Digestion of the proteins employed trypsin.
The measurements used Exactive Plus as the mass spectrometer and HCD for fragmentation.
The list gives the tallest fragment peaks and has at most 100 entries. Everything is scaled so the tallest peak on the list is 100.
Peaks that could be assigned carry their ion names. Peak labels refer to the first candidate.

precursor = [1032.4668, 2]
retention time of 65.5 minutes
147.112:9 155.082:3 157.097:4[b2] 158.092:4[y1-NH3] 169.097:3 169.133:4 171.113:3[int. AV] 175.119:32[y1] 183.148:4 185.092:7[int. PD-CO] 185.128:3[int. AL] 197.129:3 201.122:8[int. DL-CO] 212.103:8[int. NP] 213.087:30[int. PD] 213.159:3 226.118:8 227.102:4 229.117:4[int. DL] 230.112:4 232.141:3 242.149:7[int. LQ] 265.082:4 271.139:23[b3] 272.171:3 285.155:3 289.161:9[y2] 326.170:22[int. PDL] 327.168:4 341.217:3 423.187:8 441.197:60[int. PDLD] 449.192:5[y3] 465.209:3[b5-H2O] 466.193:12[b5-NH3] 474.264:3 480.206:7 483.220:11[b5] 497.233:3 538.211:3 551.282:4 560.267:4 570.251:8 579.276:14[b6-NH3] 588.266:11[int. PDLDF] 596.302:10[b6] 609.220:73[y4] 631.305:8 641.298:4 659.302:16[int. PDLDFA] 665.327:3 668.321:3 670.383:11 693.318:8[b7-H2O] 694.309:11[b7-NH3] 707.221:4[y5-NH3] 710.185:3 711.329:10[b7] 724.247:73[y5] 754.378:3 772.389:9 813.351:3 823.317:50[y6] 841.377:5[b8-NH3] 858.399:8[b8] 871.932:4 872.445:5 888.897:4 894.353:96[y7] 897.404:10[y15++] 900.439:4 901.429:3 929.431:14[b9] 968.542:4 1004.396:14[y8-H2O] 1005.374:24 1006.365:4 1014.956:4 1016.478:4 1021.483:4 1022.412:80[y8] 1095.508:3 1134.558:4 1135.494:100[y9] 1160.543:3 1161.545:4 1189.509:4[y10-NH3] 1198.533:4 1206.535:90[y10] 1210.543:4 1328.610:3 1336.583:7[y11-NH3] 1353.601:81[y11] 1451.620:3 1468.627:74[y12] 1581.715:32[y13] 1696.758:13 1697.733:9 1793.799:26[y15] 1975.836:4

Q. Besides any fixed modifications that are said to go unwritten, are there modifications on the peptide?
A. Yes, record carbamidomethylation on C15 and carbamidomethylation on C16.

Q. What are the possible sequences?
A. VGNPDLDFALQAVDC[+57.0215]C[+57.0215]NR
How sure: 99%

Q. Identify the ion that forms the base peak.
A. The ion y9 accounts for m/z 1135.494: the last 9 residues (LQAVDCCNR), charge 1+.

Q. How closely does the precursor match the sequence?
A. m/z (calc) = 1032.4673; error = -0.5 ppm.

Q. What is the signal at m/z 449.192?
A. It is y3 at m/z 449.192: the last 3 residues (CNR), charge 1+.

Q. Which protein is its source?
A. Aldehyde ferredoxin oxidoreductase (Moth_0154, Q2RM47), residues 325 to 342; number of other genes with the same peptide: 1.